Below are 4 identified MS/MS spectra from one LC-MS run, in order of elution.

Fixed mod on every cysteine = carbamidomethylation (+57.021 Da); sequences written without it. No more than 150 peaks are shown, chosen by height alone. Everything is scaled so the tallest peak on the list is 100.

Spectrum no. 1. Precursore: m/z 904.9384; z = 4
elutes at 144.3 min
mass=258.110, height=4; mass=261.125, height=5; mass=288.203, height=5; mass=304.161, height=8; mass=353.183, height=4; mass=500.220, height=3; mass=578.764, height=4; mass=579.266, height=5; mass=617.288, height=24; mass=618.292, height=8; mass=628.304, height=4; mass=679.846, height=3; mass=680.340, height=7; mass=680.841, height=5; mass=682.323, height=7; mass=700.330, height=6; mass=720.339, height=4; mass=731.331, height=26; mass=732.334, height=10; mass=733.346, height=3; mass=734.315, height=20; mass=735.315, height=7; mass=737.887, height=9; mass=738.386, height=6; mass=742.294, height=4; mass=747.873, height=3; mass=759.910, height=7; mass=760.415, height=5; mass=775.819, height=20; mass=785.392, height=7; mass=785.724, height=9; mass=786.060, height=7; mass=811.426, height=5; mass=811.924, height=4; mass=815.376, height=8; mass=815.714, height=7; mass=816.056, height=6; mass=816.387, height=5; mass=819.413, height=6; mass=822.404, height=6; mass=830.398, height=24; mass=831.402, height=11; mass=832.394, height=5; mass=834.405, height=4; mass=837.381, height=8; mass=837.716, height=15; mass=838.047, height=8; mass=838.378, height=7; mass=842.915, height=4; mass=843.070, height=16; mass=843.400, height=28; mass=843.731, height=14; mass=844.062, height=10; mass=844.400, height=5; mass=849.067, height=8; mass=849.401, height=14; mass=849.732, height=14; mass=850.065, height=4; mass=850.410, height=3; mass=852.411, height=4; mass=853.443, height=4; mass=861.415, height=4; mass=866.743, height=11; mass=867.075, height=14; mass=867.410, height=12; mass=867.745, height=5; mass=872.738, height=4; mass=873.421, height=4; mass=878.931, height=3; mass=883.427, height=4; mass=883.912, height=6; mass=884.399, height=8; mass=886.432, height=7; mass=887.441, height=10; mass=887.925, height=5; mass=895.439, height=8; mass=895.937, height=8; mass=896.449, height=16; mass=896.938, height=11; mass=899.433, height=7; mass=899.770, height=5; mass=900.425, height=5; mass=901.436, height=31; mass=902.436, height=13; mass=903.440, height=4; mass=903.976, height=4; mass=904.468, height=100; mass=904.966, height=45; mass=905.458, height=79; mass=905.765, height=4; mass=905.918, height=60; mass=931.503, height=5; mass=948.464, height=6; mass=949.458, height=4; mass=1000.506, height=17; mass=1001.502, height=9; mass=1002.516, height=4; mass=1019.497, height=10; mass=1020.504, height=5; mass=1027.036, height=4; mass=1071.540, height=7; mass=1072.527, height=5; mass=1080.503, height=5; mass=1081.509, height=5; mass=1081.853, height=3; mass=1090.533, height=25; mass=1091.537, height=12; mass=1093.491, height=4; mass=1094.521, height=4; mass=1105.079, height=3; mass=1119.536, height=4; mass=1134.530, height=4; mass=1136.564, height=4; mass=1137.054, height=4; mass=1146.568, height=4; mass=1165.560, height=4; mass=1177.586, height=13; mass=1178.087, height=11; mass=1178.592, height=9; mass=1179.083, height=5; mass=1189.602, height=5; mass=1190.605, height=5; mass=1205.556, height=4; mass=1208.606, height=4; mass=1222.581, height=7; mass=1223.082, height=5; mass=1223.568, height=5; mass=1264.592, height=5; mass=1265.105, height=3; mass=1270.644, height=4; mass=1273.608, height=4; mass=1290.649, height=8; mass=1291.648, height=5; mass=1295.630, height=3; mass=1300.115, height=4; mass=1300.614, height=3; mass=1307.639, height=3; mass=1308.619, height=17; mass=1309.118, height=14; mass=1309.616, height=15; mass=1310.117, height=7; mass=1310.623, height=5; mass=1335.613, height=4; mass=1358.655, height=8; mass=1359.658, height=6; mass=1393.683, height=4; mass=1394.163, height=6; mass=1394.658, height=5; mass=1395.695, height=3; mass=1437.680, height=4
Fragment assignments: b(2) (261.13), y(2) (304.16), b(11)(2+) (578.76), b(11)(2+)+i (579.27), y(5) (617.29), y(5)+i (618.29), b(12)(2+) (628.30), b(20)(3+) (720.34), y(6) (731.33), y(6)+i (732.33), b(23)(3+) (815.38), b(23)(3+)+i (815.71), y(7) (830.40), y(7)+i (831.40), b(16)-NH3(2+) (834.41), b(16)(2+) (842.92), b(24)(3+) (849.07), b(24)(3+)+i (849.40), b(24)(3+)+2i (849.73), b(24)(3+)+3i (850.07), b(25)(3+) (872.74), y(8)-H2O (883.43), y(8)-NH3 (884.40), p-NH3(4+) (900.43), y(8) (901.44), y(8)+i (902.44), y(8)+2i (903.44), y(9) (1000.51), y(9)+i (1001.50), y(10) (1071.54), b(23)(2+) (1222.58), b(23)(2+)+i (1223.08), b(24)-NH3(2+) (1264.59), b(24)-NH3(2+)+i (1265.11), b(25)(2+) (1308.62), b(25)(2+)+i (1309.12), b(25)(2+)+2i (1309.62), b(25)(2+)+3i (1310.12), b(27)(2+) (1393.68)
Candidate sequences:
- YPLSSGDGHLEVATTRPETM(ox)LGDTAVAVNPTDER as its M+1 isotope - strong
- YPLSSGDGHLEVATTRP(ox)ETMLGDTAVAVNPTDER as its M+1 isotope - very weak
Share of listed intensity explained: 27%
Order not fixed by the main ion series: Y1-P2, L3-E11, A13-R16, P17-M20, L21-D23, P30-D32, E33-R34

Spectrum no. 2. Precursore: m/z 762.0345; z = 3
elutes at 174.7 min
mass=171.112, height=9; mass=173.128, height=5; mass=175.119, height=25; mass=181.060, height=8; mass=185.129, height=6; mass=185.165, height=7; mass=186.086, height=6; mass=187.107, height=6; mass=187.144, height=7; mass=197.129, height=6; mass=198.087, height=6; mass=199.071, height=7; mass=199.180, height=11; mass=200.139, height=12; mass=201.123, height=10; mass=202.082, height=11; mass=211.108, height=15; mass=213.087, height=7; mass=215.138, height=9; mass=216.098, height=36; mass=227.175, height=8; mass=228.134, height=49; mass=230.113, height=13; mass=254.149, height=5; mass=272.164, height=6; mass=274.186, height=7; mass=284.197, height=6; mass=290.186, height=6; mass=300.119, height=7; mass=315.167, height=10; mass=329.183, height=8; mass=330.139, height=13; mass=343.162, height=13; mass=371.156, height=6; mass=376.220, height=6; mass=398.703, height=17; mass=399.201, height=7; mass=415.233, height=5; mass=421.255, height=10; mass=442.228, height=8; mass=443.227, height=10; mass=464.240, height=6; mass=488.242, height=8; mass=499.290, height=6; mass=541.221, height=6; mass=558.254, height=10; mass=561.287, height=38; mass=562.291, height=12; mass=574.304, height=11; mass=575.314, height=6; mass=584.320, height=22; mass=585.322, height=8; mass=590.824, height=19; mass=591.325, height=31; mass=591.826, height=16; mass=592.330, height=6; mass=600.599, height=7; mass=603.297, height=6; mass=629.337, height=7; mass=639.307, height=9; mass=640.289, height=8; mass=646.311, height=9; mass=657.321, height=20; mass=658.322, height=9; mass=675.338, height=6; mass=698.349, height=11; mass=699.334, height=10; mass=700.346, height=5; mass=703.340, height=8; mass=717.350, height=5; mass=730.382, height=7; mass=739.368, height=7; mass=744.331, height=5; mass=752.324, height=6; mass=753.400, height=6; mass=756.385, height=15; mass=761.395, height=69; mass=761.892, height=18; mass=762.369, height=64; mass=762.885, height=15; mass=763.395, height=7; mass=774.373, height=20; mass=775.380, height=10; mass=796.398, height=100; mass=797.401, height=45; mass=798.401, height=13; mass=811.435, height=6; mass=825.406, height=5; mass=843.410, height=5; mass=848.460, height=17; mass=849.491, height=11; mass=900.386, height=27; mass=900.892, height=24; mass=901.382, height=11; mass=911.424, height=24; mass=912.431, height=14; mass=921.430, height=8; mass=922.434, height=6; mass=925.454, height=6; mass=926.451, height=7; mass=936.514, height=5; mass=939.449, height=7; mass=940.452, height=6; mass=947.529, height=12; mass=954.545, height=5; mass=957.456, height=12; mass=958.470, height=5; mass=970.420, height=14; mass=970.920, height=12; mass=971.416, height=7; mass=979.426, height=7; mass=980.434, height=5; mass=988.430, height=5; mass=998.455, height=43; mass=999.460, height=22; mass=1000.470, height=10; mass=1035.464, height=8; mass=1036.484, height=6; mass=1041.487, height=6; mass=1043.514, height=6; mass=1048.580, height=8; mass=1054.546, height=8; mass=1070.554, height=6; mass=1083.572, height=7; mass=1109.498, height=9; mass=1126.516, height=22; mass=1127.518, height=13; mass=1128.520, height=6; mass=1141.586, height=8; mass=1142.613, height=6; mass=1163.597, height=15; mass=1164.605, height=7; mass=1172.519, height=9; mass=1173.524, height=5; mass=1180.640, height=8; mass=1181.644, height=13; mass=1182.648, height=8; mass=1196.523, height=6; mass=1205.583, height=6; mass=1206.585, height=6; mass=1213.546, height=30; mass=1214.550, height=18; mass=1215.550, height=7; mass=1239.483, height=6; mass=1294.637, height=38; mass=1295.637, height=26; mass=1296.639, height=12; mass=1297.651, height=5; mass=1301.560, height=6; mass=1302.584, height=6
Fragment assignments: y(1) (175.12), b(2)-H2O (198.09), b(2)-NH3 (199.07), b(2) (216.10), y(2) (274.19), int SDP (300.12), int SNL (315.17), int LSQ (329.18), b(3) (330.14), int NLD (343.16), y(6)(2+) (398.70), y(6)(2+)+i (399.20), a(4) (415.23), y(3) (421.26), int NLDV (442.23), b(4) (443.23), b(5)-NH3 (541.22), b(5) (558.25), y(4) (584.32), y(4)+i (585.32), b(6)-H2O (639.31), b(6)-NH3 (640.29), b(6) (657.32), b(6)+i (658.32), y(5) (699.33), b(7)-NH3 (739.37), b(7) (756.39), y(6) (796.40), y(6)+i (797.40), y(6)+2i (798.40), b(8)-H2O (825.41), b(8) (843.41), y(7) (911.42), y(7)+i (912.43), b(9)-H2O (939.45), b(9)-H2O+i (940.45), b(9) (957.46), y(8) (998.46), y(8)+i (999.46), y(8)+2i (1000.47), b(10) (1070.55), y(9)-NH3 (1109.50), y(9) (1126.52), y(9)+i (1127.52), y(9)+2i (1128.52), y(10)-NH3 (1196.52), y(10) (1213.55), y(10)+i (1214.55), y(10)+2i (1215.55)
Candidate sequences:
- SQNLDVVSNLSQSDPDYFVR as its M+1 isotope - very strong
Share of listed intensity explained: 40%
Order not fixed by the main ion series: S1-Q2

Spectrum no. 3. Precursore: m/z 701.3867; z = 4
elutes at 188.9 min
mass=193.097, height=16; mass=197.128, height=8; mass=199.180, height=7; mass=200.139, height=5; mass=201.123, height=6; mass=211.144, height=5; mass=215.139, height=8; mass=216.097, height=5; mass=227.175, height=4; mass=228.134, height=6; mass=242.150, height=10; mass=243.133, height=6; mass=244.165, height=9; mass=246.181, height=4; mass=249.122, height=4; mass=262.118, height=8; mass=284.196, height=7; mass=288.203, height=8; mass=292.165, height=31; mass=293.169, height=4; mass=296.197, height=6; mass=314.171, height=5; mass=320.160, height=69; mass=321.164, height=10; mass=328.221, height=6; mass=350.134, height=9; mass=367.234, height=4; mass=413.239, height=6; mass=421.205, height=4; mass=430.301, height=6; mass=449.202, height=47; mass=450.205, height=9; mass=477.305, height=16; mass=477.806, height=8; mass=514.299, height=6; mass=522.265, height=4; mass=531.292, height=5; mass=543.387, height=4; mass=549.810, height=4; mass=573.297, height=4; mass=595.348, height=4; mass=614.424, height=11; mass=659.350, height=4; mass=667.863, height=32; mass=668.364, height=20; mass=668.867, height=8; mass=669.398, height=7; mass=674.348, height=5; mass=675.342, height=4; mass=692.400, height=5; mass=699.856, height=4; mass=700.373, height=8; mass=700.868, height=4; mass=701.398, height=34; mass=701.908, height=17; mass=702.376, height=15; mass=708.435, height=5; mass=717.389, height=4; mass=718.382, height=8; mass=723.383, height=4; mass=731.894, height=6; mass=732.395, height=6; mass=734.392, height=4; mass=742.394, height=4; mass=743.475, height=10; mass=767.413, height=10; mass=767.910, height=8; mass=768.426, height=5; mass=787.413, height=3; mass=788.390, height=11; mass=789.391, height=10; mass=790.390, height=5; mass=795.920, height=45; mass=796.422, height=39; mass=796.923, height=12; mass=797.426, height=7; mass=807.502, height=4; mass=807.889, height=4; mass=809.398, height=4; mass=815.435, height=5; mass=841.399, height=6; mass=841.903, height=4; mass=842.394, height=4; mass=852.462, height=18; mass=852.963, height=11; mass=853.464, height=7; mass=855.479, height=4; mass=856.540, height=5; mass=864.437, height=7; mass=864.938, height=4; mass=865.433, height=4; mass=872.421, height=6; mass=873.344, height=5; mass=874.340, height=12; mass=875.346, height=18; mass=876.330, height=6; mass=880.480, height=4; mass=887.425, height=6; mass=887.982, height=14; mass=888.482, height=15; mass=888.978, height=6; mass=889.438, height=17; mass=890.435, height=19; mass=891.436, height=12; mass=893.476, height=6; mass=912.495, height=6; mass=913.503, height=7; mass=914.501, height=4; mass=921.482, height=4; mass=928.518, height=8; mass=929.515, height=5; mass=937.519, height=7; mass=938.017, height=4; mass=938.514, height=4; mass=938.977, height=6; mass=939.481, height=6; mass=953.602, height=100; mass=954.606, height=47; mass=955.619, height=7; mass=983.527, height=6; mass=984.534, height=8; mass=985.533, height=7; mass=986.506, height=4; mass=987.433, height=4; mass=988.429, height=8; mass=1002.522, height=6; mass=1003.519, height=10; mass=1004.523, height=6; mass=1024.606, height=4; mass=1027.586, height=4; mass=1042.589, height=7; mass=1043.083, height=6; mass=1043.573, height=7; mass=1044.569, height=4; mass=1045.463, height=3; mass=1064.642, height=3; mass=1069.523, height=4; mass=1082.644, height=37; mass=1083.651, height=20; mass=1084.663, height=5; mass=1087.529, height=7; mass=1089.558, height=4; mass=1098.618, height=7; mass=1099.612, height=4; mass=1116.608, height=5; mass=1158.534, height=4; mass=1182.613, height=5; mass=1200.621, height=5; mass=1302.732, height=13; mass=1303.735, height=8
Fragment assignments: b(3) (284.20), y(2) (288.20), y(4) (514.30), y(11)-NH3(2+) (659.35), y(11)(2+) (667.86), y(11)(2+)+i (668.36), y(11)(2+)+2i (668.87), b(7) (718.38), y(12)-NH3(2+) (723.38), y(12)(2+) (731.89), y(12)(2+)+i (732.40), y(13)(2+) (767.41), y(13)(2+)+i (767.91), y(14)-NH3(2+) (787.41), y(14)(2+) (795.92), y(14)(2+)+i (796.42), y(14)(2+)+2i (796.92), y(14)(2+)+3i (797.43), b(8) (815.44), y(15)(2+) (852.46), y(15)(2+)+i (852.96), y(15)(2+)+2i (853.46), y(16)(2+) (887.98), y(16)(2+)+i (888.48), y(16)(2+)+2i (888.98), b(9) (928.52), b(9)+i (929.52), y(17)(2+) (937.52), y(17)(2+)+i (938.02), y(17)(2+)+2i (938.51), b(10) (1027.59), y(19)(2+) (1042.59), y(19)(2+)+i (1043.08), b(11) (1098.62), b(11)+i (1099.61)
Candidate sequences:
- LAVYN(deam)GVPLVALGAQPENLPNRPEIR as its M+1 isotope - strong
Share of listed intensity explained: 25%
Order not fixed by the main ion series: L1-V3, Y4-V7, P16-R22, P23-E24, I25-R26

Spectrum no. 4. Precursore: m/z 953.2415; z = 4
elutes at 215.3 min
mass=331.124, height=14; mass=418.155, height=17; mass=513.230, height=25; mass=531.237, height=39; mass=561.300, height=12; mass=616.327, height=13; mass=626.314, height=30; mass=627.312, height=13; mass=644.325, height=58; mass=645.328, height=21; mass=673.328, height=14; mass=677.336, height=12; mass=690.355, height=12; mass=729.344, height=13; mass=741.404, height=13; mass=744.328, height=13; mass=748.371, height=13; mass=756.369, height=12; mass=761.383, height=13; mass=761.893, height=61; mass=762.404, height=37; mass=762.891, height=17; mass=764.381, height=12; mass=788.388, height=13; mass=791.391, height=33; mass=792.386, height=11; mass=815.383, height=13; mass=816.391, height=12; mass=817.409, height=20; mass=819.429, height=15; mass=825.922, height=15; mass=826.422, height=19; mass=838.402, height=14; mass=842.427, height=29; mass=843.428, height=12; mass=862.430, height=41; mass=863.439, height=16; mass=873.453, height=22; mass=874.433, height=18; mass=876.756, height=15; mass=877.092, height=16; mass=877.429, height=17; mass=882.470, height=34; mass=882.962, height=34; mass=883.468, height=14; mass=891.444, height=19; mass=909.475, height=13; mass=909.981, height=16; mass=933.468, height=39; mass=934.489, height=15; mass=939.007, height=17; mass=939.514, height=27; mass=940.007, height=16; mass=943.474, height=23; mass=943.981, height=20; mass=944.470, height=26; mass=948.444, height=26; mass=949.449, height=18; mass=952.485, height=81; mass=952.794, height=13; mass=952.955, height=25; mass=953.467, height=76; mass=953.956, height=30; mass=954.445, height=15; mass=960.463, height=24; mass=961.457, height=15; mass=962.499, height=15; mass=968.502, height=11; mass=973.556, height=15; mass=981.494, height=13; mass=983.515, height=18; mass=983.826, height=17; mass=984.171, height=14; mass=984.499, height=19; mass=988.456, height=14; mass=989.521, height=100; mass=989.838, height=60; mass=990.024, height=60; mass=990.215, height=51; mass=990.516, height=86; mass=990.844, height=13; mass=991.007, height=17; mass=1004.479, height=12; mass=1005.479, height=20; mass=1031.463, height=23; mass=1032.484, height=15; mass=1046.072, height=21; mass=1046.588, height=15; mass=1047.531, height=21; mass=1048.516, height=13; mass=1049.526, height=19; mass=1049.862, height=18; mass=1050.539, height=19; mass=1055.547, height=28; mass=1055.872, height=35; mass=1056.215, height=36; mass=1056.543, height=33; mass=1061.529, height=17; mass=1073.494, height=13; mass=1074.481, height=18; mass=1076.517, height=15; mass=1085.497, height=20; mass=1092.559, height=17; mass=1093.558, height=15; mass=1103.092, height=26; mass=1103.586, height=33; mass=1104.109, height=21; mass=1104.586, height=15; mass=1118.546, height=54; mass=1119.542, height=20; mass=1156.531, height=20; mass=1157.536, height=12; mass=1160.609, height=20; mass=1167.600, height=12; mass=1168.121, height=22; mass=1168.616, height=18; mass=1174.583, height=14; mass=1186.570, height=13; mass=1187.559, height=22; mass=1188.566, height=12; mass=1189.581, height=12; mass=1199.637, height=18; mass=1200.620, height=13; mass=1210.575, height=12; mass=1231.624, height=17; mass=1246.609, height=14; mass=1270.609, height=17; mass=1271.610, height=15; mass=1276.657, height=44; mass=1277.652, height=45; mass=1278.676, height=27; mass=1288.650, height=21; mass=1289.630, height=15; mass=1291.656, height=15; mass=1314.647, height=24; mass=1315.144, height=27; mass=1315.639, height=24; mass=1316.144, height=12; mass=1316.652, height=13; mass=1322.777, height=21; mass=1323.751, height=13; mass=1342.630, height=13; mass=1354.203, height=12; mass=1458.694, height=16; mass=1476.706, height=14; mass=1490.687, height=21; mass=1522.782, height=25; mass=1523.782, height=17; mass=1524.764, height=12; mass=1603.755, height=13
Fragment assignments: int SQD (331.12), int SSQD (418.16), b(5)-H2O (513.23), b(5) (531.24), a(6) (616.33), b(6)-H2O (626.31), b(6)-H2O+i (627.31), b(6) (644.33), b(6)+i (645.33), y(5) (677.34), y(6) (748.37), y(13)(2+) (761.89), y(14)-NH3(2+) (817.41), y(7) (819.43), y(14)(2+) (825.92), y(14)(2+)+i (826.42), b(8) (842.43), b(8)+i (843.43), y(15)-H2O(2+) (873.45), y(15)(2+) (882.47), y(16)(2+) (939.01), y(16)(2+)+i (939.51), y(16)(2+)+2i (940.01), y(8) (948.44), y(8)+i (949.45), p(4+) (952.49), y(17)(2+) (989.52), y(17)(2+)+i (990.02), y(18)(2+) (1046.07), y(9) (1047.53), b(10)-NH3 (1085.50), y(19)(2+) (1103.09), y(19)(2+)+i (1103.59), y(10) (1160.61), y(20)(2+) (1167.60), y(11) (1288.65), b(13)-H2O (1342.63), y(13) (1522.78), y(13)+i (1523.78), y(27)-H2O(2+) (1524.76)
Candidate sequences:
- LSSQDIPTPYNGSLENLTIIQPHQIVEAAQQM(ox)VR as its M+3 isotope - strong
- LSSQDIPTPYN(deam)GSLENLTIIQPHQIVEAAQQM(ox)VR as its M+2 isotope - very weak
Share of listed intensity explained: 32%
Order not fixed by the main ion series: L1-D5, P7-T8, P9-L14, P22-H23, Q30-R34

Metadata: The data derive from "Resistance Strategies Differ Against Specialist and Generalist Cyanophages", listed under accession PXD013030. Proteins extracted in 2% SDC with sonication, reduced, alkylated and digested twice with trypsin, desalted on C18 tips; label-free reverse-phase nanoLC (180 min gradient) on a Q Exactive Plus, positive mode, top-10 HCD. The proteins underwent trypsin digestion. Dissociation method: HCD.